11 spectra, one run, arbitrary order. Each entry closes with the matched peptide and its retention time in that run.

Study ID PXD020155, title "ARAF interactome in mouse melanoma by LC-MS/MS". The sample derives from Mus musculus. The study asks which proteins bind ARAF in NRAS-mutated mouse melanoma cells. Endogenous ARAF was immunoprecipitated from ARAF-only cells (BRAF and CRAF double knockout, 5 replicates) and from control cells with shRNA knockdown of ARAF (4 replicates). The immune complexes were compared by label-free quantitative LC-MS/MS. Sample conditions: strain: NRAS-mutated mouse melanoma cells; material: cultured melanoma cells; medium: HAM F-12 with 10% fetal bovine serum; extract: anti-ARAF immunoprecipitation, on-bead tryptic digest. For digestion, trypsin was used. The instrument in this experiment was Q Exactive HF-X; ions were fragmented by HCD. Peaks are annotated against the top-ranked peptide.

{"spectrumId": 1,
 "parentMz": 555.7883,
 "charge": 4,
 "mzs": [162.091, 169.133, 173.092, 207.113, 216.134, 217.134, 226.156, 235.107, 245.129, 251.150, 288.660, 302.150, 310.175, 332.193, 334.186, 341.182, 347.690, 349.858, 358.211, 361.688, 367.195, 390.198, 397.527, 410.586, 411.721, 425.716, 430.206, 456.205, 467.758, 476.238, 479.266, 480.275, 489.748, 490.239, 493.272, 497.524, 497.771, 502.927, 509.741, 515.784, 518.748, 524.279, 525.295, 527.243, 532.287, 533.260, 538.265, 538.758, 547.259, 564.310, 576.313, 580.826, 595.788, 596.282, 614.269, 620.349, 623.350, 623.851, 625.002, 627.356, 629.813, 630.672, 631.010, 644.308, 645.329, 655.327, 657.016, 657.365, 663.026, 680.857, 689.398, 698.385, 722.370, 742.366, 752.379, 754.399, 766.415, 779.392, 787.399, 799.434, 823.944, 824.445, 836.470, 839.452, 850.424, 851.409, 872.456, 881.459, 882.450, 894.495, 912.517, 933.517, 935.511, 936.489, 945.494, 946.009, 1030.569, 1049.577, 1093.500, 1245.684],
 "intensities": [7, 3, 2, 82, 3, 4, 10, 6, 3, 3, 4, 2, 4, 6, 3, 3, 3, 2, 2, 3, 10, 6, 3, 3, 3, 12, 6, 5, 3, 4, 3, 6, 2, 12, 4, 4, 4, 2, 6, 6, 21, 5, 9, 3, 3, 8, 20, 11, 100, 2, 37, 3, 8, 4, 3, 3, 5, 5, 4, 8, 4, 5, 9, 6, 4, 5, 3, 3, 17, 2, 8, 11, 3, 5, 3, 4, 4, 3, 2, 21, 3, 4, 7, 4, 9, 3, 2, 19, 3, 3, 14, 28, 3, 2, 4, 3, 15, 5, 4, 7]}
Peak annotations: int. PF-CO (217.134); int. PF (245.129); y5++ (288.660); int. PFG (302.150); y3 (332.193); int. PFL (358.211); b6++ (361.688); b7++ (390.198); b12+++ (397.527); b8++ (425.716); int. PFGQ (430.206); y4 (479.266); b9++ (490.239); b10-H2O++ (509.741); y9++ (515.784); b10++ (518.748); b11++ (547.259); y10++ (564.310); y5 (576.313); b12++ (595.788); b13++ (644.308); y19+++ (657.016); y6 (689.398); b6 (722.370); b7 (779.392); y7 (836.470); b8 (850.424); y8 (933.517); y9 (1030.569); b11 (1093.500)
First choice: HNRSNIGAEGGPPPFLPFGQK - near certain, 99%
Eluted at 55.7 min

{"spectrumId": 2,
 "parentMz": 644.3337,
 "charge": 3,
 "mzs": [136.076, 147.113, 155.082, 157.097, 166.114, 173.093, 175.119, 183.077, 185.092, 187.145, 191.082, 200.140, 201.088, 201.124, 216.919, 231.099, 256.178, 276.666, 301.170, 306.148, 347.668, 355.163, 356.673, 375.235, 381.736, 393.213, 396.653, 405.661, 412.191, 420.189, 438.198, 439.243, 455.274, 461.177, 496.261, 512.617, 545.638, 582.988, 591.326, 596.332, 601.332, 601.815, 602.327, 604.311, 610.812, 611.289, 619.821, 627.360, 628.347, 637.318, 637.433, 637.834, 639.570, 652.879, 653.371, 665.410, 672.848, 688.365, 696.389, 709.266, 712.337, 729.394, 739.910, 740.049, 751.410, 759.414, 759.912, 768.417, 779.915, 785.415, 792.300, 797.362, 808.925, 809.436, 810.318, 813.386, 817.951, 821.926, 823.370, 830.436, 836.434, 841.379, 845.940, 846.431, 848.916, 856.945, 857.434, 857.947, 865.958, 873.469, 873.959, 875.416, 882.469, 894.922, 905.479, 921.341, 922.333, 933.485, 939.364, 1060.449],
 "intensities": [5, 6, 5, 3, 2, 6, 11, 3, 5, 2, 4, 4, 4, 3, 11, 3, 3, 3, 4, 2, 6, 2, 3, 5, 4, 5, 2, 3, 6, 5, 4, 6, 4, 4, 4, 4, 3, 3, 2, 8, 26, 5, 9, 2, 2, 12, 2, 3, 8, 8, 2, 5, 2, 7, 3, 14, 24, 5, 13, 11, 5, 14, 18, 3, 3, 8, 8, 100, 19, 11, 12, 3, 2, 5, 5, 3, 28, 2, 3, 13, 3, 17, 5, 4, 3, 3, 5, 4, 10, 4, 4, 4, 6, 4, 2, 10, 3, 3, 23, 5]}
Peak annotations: immonium Y (136.076); y2++ (166.114); a2 (173.093); y1 (175.119); b2-H2O (183.077); b2 (201.088); b4-H2O (355.163); y9++ (601.815); y11++ (672.848); y12++ (729.394); y13++ (779.915); y14-NH3++ (821.926); y14++ (830.436); y7-NH3 (836.434); y15-H2O++ (856.945); y15-NH3++ (857.434); y15++ (865.958)
First choice: EAATTIAAYWHGTQVRR - near certain, 99%
Eluted at 47.2 min

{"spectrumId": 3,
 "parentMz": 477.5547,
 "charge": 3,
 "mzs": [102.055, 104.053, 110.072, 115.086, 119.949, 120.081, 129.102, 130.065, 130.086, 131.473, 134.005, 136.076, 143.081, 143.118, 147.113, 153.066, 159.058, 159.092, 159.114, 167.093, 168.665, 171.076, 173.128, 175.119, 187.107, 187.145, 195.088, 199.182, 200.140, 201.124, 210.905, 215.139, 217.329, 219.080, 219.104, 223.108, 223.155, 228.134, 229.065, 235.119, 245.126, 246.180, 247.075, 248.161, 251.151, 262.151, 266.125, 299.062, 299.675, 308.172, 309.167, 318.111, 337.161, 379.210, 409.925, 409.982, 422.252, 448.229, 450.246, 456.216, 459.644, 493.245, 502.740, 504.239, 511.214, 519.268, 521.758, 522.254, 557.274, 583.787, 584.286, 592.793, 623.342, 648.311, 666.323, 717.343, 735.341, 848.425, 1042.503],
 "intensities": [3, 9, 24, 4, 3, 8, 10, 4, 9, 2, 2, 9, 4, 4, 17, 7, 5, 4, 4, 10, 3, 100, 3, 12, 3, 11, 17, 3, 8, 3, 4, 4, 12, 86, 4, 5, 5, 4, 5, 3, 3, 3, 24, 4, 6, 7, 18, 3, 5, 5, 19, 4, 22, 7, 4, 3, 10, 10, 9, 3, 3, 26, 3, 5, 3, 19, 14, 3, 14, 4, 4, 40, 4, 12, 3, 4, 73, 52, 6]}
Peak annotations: immonium E (102.055); immonium M (104.053); immonium H (110.072); int. AA-CO (115.086); int. AA (143.081); immonium W (159.092); int. GH-CO (167.093); int. LS-CO (173.128); y1 (175.119); int. GH (195.088); int. LS (201.124); a2 (219.080); int. HL-CO (223.155); b2-H2O (229.065); y2-NH3 (245.126); b2 (247.075); int. HL (251.151); y2 (262.151); int. AGH (266.125); int. GHL (308.172); b3 (318.111); int. AAGH (337.161); int. AGHL (379.210); y3 (448.229); y8++ (493.245); y4 (519.268); y9++ (521.758); y10++ (557.274); y11-H2O++ (583.787); y11-NH3++ (584.286); y11++ (592.793); y5 (648.311); y6 (735.341); y7 (848.425); y9 (1042.503)
First choice: DMAAGHLSEAWSR - near certain, 99%
Eluted at 48.3 min

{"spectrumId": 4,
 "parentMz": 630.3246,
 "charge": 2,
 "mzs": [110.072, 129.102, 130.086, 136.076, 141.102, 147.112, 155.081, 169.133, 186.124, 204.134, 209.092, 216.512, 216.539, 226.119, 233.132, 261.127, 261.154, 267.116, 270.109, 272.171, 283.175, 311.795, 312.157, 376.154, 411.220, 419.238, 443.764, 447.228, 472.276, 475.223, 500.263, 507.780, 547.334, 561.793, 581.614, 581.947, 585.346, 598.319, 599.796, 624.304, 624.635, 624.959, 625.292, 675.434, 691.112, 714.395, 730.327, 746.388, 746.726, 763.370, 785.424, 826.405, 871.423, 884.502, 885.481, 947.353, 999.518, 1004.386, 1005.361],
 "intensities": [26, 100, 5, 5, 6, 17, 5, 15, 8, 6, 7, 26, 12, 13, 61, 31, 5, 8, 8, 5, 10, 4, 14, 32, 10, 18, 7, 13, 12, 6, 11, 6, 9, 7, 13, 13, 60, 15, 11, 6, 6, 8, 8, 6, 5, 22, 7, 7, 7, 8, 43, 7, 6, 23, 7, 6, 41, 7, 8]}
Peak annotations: y1-H2O (129.102); y1-NH3 (130.086); y1 (147.112); int. PG (155.081); a2 (233.132); b2 (261.127); b3-CH4SO (312.157); b3 (376.154); a4 (447.228); b4 (475.223); y9++ (500.263); y5 (585.346); y6 (714.395); y7 (785.424); y8 (884.502); y9 (999.518)
First choice: M[+15.9949]IDVAEPGQRK - near certain, 99%
Eluted at 25.8 min

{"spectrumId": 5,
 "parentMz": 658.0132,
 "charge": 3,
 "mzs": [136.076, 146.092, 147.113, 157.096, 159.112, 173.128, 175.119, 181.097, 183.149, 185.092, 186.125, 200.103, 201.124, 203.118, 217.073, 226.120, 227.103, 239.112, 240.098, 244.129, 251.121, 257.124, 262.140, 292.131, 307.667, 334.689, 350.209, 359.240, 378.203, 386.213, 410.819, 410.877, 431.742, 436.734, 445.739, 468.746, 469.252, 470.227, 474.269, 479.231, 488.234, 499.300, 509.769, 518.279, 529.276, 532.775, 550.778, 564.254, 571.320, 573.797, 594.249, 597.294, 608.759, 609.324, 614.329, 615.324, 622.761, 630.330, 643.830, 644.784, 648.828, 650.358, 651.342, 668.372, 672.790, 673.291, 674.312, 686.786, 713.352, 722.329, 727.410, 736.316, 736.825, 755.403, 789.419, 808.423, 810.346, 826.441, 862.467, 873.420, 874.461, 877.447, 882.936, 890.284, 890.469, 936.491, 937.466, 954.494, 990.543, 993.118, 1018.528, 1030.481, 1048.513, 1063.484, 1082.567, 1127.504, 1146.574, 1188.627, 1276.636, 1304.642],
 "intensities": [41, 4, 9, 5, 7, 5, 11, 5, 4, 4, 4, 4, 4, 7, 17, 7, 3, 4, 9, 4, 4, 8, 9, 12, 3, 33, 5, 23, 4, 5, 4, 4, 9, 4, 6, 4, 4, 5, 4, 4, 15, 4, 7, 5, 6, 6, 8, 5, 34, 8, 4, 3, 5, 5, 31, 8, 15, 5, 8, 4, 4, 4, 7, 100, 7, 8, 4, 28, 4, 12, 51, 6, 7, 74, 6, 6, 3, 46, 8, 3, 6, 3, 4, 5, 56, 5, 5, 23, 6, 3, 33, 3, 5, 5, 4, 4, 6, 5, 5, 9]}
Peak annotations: immonium Y (136.076); int. SP-CO (157.096); y1 (175.119); int. SP (185.092); int. QA (200.103); int. QQ (257.124); int. YQ (292.131); b5++ (307.667); y6++ (334.689); y3 (359.240); y7++ (378.203); b3 (386.213); b7-H2O++ (436.734); b7++ (445.739); y9-H2O++ (468.746); y9-H2O++ 13C (469.252); y4 (474.269); b4 (499.300); b8++ (509.769); y10-H2O++ (532.775); y5 (571.320); b9++ (573.797); b5-NH3 (597.294); b10++ (609.324); b5 (614.329); b11-H2O++ (643.830); y6-H2O (650.358); y6-NH3 (651.342); y6 (668.372); b6 (727.410); y7 (755.403); y8-H2O (808.423); y8 (826.441); b7 (890.469); y9-H2O (936.491); y9-NH3 (937.466); y9 (954.494); b8 (1018.528); y10 (1082.567); b9 (1146.574); b11 (1304.642)
First choice: TQRIDLYQQASPPDALR - near certain, 99%
Eluted at 53.1 min

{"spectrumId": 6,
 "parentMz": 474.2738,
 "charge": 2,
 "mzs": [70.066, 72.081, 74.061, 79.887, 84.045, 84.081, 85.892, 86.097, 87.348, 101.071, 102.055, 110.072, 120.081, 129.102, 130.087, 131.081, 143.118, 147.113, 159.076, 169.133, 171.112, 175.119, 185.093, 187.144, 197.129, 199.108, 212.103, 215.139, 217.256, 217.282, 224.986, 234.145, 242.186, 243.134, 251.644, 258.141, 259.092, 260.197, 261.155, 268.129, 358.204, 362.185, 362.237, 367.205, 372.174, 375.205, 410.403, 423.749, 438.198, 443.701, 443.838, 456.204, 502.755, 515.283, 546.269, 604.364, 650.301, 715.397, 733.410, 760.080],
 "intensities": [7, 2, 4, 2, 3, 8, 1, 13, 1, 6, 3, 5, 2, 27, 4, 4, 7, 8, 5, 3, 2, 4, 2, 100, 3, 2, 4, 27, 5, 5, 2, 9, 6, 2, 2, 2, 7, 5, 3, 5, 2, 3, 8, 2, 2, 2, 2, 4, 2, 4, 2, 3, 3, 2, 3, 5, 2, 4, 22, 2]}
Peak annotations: a1 (74.061); immonium E-H2O (84.045); immonium K-NH3 (84.081); immonium L/I (86.097); immonium E (102.055); y1-H2O (129.102); y1-NH3 (130.087); y1 (147.113); a2 (187.144); b2-H2O (197.129); b2 (215.139); y2 (234.145); int. IK (242.186); int. LE (243.134); int. EE (259.092); y6-H2O++ (358.204); y3 (362.237); y6++ (367.205); int. LEE (372.174); y7++ (423.749); y5 (604.364); y6-H2O (715.397); y6 (733.410)
First choice: TLEEIKSK - near certain, 99%
Eluted at 21.5 min

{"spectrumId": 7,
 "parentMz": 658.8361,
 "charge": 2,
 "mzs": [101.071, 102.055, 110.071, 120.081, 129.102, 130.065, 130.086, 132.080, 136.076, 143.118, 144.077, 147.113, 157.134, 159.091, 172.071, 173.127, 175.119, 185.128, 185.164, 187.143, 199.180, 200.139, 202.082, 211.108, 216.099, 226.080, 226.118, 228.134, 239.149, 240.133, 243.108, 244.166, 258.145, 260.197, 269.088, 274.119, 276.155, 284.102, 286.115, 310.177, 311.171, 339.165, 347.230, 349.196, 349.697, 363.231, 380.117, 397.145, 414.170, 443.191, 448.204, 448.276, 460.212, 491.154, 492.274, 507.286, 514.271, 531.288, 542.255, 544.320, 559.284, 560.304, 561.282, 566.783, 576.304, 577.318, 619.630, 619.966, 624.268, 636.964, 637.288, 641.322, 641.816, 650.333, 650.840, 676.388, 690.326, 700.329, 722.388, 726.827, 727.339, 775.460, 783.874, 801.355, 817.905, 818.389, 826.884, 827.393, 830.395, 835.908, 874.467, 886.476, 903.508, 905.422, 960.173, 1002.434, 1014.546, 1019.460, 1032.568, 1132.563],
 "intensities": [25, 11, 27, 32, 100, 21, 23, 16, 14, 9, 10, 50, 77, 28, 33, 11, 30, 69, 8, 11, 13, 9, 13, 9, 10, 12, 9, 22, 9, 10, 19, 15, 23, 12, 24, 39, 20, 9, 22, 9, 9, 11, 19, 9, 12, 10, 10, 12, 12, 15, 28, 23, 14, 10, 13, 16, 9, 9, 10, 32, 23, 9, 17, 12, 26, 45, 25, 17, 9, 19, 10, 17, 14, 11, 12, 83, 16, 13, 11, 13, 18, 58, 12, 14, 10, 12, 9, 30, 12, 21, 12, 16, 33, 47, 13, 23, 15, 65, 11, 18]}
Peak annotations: immonium Q (101.071); immonium E (102.055); y1-H2O (129.102); y1-NH3 (130.086); y1 (147.113); a2 (157.134); b2 (185.128); y2-H2O (258.145); y2 (276.155); y4 (448.204); y5 (561.282); y10++ (566.783); p-NH3++ (650.333); p-NH3++ 13C (650.840); y6 (690.326); y7-NH3 (801.355); y7 (818.389); y8 (905.422); y9-NH3 (1002.434); y9 (1019.460); y10 (1132.563)
First choice: ALINSQELGDEK - near certain, 99%
Eluted at 45.3 min

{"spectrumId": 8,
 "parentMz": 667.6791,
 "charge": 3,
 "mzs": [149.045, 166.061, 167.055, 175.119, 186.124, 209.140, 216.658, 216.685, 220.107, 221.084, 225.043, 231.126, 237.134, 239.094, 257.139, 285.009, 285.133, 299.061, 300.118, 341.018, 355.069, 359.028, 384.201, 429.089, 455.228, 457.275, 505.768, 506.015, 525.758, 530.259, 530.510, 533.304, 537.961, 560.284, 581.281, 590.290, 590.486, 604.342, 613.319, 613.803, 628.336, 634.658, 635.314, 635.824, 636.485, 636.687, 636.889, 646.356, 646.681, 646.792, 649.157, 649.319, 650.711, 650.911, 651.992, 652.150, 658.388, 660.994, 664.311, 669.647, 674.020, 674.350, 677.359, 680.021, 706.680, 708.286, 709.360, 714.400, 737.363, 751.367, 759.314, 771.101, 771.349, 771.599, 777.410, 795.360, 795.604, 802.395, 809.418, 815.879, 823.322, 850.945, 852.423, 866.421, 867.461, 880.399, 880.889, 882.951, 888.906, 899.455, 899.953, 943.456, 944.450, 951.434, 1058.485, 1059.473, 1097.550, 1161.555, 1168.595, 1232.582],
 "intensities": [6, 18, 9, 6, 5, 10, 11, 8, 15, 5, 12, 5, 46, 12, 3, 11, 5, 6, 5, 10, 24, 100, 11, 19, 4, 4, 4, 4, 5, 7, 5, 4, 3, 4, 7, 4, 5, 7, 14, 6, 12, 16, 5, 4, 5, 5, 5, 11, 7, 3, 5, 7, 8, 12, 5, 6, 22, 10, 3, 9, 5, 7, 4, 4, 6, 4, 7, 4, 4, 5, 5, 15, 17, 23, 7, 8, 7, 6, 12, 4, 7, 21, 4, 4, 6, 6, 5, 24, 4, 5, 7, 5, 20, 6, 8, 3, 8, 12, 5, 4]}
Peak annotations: y1 (175.119); a2 (209.140); b2 (237.134); b3 (384.201); y9++ (581.281); y16+++ (634.658); y12-CH4SO++ (677.359); y5 (708.286); y12++ (709.360); y14++ (809.418); y6 (823.322); y15-CH4SO++ (850.945); y15++ (882.951); y7 (951.434); y9-CH4SO (1097.550); y9 (1161.555); y10-CH4SO (1168.595); y10 (1232.582)
First choice: VHFSIGKAPLKDEQEM[+15.9949]R - near certain, 99%
Eluted at 34.3 min

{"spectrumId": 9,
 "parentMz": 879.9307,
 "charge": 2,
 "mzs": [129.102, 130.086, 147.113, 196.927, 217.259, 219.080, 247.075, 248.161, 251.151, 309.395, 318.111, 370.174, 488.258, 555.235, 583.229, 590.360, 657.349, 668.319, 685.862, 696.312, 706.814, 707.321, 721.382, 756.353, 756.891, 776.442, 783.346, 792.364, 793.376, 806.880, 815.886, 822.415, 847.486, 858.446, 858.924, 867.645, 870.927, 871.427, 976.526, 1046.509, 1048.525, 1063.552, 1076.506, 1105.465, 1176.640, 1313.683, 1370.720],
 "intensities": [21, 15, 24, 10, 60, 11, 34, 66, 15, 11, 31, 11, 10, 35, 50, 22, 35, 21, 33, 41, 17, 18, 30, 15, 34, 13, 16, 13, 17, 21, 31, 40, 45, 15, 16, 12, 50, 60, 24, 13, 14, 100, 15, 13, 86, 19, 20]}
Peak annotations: y1-H2O (129.102); y1-NH3 (130.086); y1 (147.113); a2 (219.080); b2 (247.075); y2 (248.161); int. HL (251.151); b3 (318.111); a6 (555.235); b6 (583.229); y5 (590.360); y11++ (657.349); a7 (668.319); y12++ (685.862); b7 (696.312); y13++ (721.382); b14++ (756.353); y6 (776.442); b8 (783.346); b15++ (806.880); y15++ (822.415); y7 (847.486); p-H2O++ (870.927); p-NH3++ (871.427); y8 (976.526); y9 (1063.552); y10 (1176.640); y11 (1313.683); y12 (1370.720)
First choice: DMAAGHLSEAWSRVTK - near certain, 99%
Eluted at 50.1 min

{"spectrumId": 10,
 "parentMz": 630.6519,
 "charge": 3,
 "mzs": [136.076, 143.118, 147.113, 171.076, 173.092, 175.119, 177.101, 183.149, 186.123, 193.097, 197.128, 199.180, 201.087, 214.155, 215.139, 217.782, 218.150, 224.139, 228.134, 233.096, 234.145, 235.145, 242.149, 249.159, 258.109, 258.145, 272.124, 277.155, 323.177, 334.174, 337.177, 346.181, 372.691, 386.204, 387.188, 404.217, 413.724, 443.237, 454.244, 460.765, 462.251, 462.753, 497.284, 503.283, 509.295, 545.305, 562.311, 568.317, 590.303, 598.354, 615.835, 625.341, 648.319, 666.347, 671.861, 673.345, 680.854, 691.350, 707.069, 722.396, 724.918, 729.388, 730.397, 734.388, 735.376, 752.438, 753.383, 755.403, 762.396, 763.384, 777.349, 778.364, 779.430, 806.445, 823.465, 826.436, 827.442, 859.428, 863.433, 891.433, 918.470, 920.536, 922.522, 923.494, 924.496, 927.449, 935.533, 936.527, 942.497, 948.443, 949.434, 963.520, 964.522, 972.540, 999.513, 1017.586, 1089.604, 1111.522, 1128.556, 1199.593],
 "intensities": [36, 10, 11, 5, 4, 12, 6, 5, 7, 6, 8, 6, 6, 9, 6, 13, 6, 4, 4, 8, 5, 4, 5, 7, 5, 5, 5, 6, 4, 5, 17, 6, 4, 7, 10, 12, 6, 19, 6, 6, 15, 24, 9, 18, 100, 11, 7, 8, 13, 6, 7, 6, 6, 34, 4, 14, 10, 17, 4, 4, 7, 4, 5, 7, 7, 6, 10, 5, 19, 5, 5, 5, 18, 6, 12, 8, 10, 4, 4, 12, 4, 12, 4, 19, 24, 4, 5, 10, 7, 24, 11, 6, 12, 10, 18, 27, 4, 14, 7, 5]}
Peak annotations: immonium Y (136.076); y1 (147.113); int. AEG (258.109); y2-H2O (258.145); int. GYL (334.174); b6-H2O++ (337.177); b6++ (346.181); b7-H2O++ (372.691); y3-H2O (386.204); y3-NH3 (387.188); y3 (404.217); b4 (443.237); y7-H2O++ (462.753); y4 (503.283); a5 (562.311); b5 (590.303); y5 (666.347); b6-H2O (673.345); b6 (691.350); b7 (762.396); y6 (779.430); a8 (863.433); b8 (891.433); y7-H2O (924.496); y7 (942.497); b9 (948.443); y8 (999.513); b10 (1111.522); y9 (1128.556); y10 (1199.593)
First choice: RASQFTAEGYLYVQEK - near certain, 99%
Eluted at 51.3 min

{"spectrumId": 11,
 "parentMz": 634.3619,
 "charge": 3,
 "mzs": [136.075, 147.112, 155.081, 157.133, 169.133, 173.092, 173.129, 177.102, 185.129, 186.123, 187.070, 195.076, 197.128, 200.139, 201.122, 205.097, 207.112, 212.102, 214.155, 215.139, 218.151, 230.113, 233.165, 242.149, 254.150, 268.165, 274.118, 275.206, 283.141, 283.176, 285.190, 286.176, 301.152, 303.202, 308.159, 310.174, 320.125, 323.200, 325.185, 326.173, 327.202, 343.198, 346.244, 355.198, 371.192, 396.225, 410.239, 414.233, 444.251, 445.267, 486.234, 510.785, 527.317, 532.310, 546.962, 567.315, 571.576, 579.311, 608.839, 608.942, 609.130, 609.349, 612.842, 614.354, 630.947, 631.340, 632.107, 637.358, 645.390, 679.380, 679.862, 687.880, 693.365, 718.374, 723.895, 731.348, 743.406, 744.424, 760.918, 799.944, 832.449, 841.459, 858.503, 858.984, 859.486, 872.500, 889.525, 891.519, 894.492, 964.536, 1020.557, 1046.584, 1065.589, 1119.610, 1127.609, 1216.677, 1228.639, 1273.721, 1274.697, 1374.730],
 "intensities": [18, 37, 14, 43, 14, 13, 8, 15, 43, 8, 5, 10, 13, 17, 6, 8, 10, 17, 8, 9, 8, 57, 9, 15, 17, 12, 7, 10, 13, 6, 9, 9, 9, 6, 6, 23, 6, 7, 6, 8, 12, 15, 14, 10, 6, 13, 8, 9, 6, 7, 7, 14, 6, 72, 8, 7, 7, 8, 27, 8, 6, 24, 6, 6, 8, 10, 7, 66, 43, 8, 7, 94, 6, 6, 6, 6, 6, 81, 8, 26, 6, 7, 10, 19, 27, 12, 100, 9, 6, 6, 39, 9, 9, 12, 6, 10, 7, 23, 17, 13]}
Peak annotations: immonium Y (136.075); y1 (147.112); int. GP (155.081); a2 (157.133); int. PV-CO (169.133); int. AT (173.092); b2 (185.129); int. PV (197.128); int. TQ-H2O (212.102); int. QL-CO (214.155); int. LT (215.139); int. TQ (230.113); int. QL (242.149); int. GPV (254.150); b3-H2O (268.165); int. ATQ-H2O (283.141); b3 (286.176); int. ATQ (301.152); y2 (310.174); int. TQL-H2O (325.185); int. TQL (343.198); int. TGPV (355.198); b4-H2O (396.225); b4 (414.233); y7++ (445.267); y8++ (510.785); b5 (527.317); y10++ (608.839); y11++ (637.358); y5 (679.380); y12++ (687.880); y13++ (744.424); y14-NH3++ (799.944); y15++ (858.984); y15++ 13C (859.486); y7-NH3 (872.500); y7 (889.525); y16++ (894.492); y8 (1020.557); y10 (1216.677); y11 (1273.721); y12 (1374.730)
First choice: LATQLTGPVMPIRNVYK - near certain, 99%
Eluted at 61.2 min